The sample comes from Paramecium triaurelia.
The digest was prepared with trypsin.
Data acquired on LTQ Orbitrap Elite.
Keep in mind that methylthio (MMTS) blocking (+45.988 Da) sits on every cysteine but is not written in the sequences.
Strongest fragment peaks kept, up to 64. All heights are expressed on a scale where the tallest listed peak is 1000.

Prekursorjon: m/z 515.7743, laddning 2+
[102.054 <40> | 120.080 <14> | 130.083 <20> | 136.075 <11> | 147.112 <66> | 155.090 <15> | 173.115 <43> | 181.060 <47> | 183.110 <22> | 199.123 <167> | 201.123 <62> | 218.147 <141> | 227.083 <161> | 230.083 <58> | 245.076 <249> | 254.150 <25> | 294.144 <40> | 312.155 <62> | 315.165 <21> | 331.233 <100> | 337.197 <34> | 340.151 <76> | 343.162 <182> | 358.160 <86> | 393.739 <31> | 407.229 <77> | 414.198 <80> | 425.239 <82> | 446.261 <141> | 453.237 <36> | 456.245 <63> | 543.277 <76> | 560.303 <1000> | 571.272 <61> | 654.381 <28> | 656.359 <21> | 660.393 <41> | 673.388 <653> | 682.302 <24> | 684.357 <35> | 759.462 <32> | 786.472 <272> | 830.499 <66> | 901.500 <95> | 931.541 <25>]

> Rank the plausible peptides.
1. EDLINDLAK [near certain, 99%]

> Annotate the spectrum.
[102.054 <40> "a1+" | 120.080 <14> "?" | 130.083 <20> "?" | 136.075 <11> "?" | 147.112 <66> "y1+" | 155.090 <15> "?" | 173.115 <43> "?" | 181.060 <47> "?" | 183.110 <22> "?" | 199.123 <167> "?" | 201.123 <62> "y2-NH3+" | 218.147 <141> "y2+" | 227.083 <161> "?" | 230.083 <58> "?" | 245.076 <249> "b2+" | 254.150 <25> "?" | 294.144 <40> "?" | 312.155 <62> "?" | 315.165 <21> "?" | 331.233 <100> "y3+" | 337.197 <34> "y6++" | 340.151 <76> "b3-H2O+" | 343.162 <182> "int. IND" | 358.160 <86> "b3+" | 393.739 <31> "y7++" | 407.229 <77> "?" | 414.198 <80> "int. NDLA" | 425.239 <82> "?" | 446.261 <141> "y4+" | 453.237 <36> "b4-H2O+" | 456.245 <63> "int. DLIN" | 543.277 <76> "y5-NH3+" | 560.303 <1000> "y5+" | 571.272 <61> "?" | 654.381 <28> "?" | 656.359 <21> "y6-NH3+" | 660.393 <41> "?" | 673.388 <653> "y6+" | 682.302 <24> "b6-H2O+" | 684.357 <35> "?" | 759.462 <32> "?" | 786.472 <272> "y7+" | 830.499 <66> "?" | 901.500 <95> "y8+" | 931.541 <25> "?"]

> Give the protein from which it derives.
60S ribosomal protein L7 (POCTA_138.1.T1490041, A0A8S1YDJ6, Paramecium octaurelia), residues 237 to 245 (not unique: other genes encoding it, 4).

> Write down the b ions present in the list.
b2 and b3.